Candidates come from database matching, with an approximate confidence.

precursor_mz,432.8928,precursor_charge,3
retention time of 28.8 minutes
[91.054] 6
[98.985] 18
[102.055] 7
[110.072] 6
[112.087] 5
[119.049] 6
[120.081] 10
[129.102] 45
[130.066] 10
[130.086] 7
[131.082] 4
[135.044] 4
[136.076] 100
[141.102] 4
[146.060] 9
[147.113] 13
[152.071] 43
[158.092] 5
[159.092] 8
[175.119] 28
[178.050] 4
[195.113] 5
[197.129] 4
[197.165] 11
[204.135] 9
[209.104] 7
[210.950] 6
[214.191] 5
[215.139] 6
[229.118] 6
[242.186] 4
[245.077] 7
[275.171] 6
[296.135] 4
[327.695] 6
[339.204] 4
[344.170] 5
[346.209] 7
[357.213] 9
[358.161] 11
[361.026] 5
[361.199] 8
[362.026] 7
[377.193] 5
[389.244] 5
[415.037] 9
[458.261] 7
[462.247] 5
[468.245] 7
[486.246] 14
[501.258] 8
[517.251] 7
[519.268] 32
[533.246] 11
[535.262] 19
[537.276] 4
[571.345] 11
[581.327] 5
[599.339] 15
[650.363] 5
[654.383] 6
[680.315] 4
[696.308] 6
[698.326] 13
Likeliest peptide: no confident match

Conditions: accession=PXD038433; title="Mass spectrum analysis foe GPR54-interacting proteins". Derived from Mus musculus. The sample: strain: RAW264.7; material: macrophage cell line whole-cell lysate; time: 20 minutes; extract: anti-Gpr54 immunoprecipitation, on-bead tryptic digest. The protein sample was treated with trypsin for digestion. Precursors were fragmented using HCD; instrument: Q Exactive.